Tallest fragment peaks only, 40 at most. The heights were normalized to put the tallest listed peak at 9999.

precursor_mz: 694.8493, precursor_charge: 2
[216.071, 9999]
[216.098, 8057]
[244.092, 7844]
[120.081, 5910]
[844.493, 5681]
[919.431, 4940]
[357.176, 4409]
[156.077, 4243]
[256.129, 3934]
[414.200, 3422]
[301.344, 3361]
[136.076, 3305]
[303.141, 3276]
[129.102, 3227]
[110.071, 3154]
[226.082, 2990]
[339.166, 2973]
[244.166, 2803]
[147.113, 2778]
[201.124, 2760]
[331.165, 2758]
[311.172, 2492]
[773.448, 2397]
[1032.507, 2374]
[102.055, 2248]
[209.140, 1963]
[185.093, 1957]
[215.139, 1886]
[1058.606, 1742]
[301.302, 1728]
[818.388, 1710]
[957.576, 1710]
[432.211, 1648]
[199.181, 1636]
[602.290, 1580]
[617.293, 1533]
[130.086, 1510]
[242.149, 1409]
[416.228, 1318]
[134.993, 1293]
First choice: ENLLTCLADLFH
Confidence: near certain, 99%
Other contenders: none found
Formula: C62H97N15O19S | Calculated mass: 1387.6806 Da | Explained intensity: 47% | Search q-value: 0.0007 | Measured neutral mass: 1387.684 Da | Termini: one end was not made by the enzyme | Order taken from the database: E1-N2, C6-L7, A8-D9
Peak identities:
102.055	a1
110.071	imm. H
120.081	imm. F
156.077	y1
215.139	LT internal
216.098	a2
226.082	b2-H2O
244.092	b2
303.141	y2
339.166	b3-H2O
357.176	b3
416.228	y3
602.290	y5
818.388	y7
919.431	y8
1032.507	y9

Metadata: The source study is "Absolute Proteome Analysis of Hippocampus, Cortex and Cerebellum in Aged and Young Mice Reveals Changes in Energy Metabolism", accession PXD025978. The origin of the sample is Mus musculus. Experimental condition: strain: C57BL/10J; extract: SDS lysate, MED FASP LysC and trypsin digest. The digest was prepared with trypsin. Fragmentation was carried out by HCD, with Q Exactive HF as the instrument.